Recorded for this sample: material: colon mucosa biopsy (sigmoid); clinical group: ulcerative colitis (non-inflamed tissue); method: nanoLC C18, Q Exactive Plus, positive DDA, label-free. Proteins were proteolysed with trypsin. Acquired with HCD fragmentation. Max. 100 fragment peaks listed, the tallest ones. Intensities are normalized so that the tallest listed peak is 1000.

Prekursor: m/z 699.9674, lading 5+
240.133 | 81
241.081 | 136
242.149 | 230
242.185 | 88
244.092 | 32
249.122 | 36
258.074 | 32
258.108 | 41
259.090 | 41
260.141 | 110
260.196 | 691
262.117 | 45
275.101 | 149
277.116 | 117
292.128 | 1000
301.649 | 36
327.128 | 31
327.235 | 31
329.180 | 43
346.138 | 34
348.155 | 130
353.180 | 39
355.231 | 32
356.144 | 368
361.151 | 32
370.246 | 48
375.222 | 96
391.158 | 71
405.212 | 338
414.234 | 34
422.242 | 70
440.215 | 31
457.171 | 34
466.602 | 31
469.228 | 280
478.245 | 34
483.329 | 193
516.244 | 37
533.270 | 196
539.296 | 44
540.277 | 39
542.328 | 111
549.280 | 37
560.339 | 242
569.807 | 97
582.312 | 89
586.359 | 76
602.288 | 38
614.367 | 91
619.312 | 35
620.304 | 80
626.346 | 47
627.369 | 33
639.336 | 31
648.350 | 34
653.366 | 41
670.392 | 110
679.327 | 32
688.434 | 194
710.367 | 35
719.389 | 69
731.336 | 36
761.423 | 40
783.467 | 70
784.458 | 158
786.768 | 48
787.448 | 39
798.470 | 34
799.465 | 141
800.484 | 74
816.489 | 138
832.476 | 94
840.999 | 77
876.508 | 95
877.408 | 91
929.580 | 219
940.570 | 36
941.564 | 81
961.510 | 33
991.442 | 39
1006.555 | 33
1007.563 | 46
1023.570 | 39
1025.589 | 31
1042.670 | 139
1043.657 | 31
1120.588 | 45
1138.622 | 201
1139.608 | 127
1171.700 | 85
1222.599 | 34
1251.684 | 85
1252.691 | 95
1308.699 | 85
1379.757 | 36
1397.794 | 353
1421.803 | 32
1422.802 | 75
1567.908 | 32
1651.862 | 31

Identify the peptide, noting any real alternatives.
1. YQLQSQENFEAFMKAIGLPEELIQKGKDIK | 99%

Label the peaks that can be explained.
260.20  y2
375.22  y3
560.34  y5
688.43  y6
816.49  y7
929.58  y8
1042.67  y9
1171.70  y10
586.36  y10++
1397.79  y12
466.60  y12+++
1567.91  y14
784.46  y14++
841.00  y15++
876.51  y16++
940.57  y17++
627.37  y17+++
786.77  y21+++
292.13  b2
405.21  b3
533.27  b4
620.30  b5
877.41  b7
991.44  b8
242.19  y2-H2O
542.33  y5-H2O
798.47  y7-H2O
799.47  y7-NH3
832.48  y15-NH3++
275.10  b2-NH3
516.24  b4-NH3
602.29  b5-H2O
731.34  b6-NH3
241.08  internal-EE-H2O
242.15  internal-QL
244.09  internal-EN
249.12  internal-FE-CO
258.11  internal-QE
259.09  internal-EE
260.14  internal-MK
262.12  internal-NF
277.12  internal-FE
329.18  internal-LQS
348.16  internal-FEA
355.23  internal-LIQ
356.14  internal-PEE
370.25  internal-IQK
391.16  internal-ENF
414.23  internal-GKDI
469.23  internal-LPEE
478.25  internal-AFMK
483.33  internal-LIQK
582.31  internal-PEELI
710.37  internal-PEELIQ

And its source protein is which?
Fatty acid-binding protein, liver (FABP1, P07148), residues 7 to 36.